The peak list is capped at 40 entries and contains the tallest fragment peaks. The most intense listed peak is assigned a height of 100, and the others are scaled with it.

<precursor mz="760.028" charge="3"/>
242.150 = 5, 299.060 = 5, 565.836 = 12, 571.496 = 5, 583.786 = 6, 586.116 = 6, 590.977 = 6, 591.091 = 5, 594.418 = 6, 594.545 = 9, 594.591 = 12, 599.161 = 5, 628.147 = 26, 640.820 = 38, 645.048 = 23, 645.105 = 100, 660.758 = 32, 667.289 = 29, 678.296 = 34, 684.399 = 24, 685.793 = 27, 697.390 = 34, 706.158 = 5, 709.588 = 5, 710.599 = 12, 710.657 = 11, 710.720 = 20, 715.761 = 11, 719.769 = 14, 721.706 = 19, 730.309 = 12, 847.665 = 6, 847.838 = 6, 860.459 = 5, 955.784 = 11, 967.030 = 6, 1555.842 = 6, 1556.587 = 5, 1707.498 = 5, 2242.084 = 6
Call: LQSQSNSTNENSQYPQTPVR
Certainty: 0.60
Not ruled out: none of these [0.40]
Neutral mass: 2277.062 Da
Peaks accounted for:
697.390: y(6)
860.459: y(7)
242.150: b(2)

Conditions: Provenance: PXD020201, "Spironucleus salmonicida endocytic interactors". Material from Spironucleus salmonicida was analysed. The sample: extract: native anti-HA co-immunoprecipitation eluate. Peptides were produced with trypsin as the protease. The data come from Orbitrap Fusion Lumos.